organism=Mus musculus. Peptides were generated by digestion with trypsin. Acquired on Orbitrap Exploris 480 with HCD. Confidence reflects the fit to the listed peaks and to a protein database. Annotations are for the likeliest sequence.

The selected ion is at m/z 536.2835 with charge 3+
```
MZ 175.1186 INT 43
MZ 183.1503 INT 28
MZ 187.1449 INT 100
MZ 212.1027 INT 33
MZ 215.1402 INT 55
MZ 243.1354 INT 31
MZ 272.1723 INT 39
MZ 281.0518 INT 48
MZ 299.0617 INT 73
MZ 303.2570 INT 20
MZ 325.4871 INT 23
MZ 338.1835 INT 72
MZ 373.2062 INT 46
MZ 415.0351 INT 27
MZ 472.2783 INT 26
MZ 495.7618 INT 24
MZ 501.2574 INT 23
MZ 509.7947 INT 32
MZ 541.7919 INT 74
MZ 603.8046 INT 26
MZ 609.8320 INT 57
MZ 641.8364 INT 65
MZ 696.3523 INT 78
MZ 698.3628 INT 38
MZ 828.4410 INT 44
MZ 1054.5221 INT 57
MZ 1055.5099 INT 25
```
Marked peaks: y9++ (541.79); y11++ (641.84); y11-CH4SO++ (609.83); y1 (175.12); y2 (272.17); b3 (212.10); y9-CH4SO++ (509.79)
Call: GGPLAEPRPLM[Oxidation]AEPR
Match probability: 90%
Other candidates: none in contention
Modified residues: oxidation on M11
Molecular formula: C69H115N21O21S
Mass error: -0.6 ppm
Bond coverage: 5 of 14
Protein match: Cleavage stimulation factor subunit 2 (Cstf2, Q8BIQ5)
Protein positions: 377-391
Protein's organism: Mus musculus
Neutral mass: 1605.829 Da